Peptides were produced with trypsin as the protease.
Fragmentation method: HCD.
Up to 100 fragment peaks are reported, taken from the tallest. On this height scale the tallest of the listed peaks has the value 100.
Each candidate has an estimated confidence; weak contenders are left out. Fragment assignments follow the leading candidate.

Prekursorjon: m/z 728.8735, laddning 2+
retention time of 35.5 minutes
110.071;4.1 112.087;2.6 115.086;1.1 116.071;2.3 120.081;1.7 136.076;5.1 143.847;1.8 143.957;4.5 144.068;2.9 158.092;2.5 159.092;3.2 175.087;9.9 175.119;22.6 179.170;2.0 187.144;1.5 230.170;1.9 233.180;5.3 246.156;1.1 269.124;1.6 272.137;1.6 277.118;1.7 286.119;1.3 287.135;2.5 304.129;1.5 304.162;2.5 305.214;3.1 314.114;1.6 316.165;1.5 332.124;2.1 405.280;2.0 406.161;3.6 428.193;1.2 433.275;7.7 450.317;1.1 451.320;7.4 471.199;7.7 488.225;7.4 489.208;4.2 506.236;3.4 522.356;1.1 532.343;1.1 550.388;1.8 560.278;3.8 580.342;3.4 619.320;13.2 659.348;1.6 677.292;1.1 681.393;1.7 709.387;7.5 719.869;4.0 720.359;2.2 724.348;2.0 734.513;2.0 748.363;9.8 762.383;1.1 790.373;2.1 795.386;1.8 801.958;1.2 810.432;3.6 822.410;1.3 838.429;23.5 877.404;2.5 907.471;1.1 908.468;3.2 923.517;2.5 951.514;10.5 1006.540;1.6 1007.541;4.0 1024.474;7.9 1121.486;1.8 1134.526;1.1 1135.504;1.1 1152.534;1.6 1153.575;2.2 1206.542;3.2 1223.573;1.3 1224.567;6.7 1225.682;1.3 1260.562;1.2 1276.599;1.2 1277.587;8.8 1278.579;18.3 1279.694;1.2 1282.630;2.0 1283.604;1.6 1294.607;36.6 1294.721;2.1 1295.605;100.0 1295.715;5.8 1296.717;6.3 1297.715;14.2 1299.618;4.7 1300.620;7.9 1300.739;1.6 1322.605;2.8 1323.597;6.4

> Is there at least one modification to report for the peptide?
Yes. On the peptide: a TMTpro tag on the N-terminus and oxidation on W6.

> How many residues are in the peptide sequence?
Its length is 8 residues.

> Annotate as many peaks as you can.
m/z 838.429: b4
m/z 175.119: y1
m/z 619.320: y4
m/z 951.514: b5
m/z 748.363: y5
m/z 1024.474: y7
m/z 433.275: b1
m/z 709.387: b3
m/z 488.225: y3-H2O
m/z 489.208: y3-NH3
m/z 719.869: prec-H2O++
m/z 810.432: a4
m/z 406.161: int(FEE)
m/z 506.236: y3
m/z 580.342: b2
m/z 159.092: W immonium
m/z 305.214: whole tag
m/z 112.087: R-NH3 immonium
m/z 923.517: a5
m/z 287.135: y2-NH3
m/z 877.404: y6
m/z 304.162: y2
m/z 158.092: y1-NH3
m/z 720.359: prec-NH3++
m/z 1282.630: b7
m/z 405.280: a1
m/z 681.393: a3
m/z 120.081: F immonium

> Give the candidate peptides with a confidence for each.
1. [TMTpro]-QFEEIW[Oxidation]ER (0.90)

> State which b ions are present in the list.
b1, b2, b3, b4, b5 and b7.

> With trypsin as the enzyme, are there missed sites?
No missed cleavages.

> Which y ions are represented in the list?
y1, y2, y3, y4, y5, y6 and y7.